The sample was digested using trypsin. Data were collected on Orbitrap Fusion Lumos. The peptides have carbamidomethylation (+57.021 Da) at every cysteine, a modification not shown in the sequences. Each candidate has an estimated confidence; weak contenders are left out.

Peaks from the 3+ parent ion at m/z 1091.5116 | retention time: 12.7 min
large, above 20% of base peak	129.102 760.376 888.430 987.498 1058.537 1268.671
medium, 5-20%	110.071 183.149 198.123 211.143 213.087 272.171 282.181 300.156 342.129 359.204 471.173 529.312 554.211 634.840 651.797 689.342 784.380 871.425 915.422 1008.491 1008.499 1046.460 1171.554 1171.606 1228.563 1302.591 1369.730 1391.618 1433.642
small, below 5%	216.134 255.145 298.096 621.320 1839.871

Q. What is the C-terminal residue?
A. Arginine (R)

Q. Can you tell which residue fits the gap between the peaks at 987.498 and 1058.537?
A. Gap: 71.039 | Match: alanine (A) | Residue mass: 71.037

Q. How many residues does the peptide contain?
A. Its length is 29 residues.

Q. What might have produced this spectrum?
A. DGSKPLLCHYMMPDEETPLAVQACGLSPR
Estimated confidence: 0.99

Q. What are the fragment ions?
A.
110.071	immonium H
183.149	internal PL-CO
198.123	internal SK-H2O
211.143	internal PL
213.087	internal PD
216.134	internal SK
255.145	y2-NH3
272.171	y2
282.181	internal PLA
298.096	internal CH
342.129	internal PDE
359.204	y3
471.173	internal PDEE
529.312	y5
621.320	internal PLLCH
634.840	y12 2+
651.797	b11 2+
689.342	y6
760.376	y7
784.380	internal PLLCHY
871.425	b8
888.430	y8
987.498	y9
1008.491	b9
1058.537	y10
1171.554	b10
1171.606	y11
1268.671	y12
1302.591	b11
1369.730	y13
1433.642	b12
1839.871	y17

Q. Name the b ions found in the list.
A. b8, b9, b10, b11 and b12.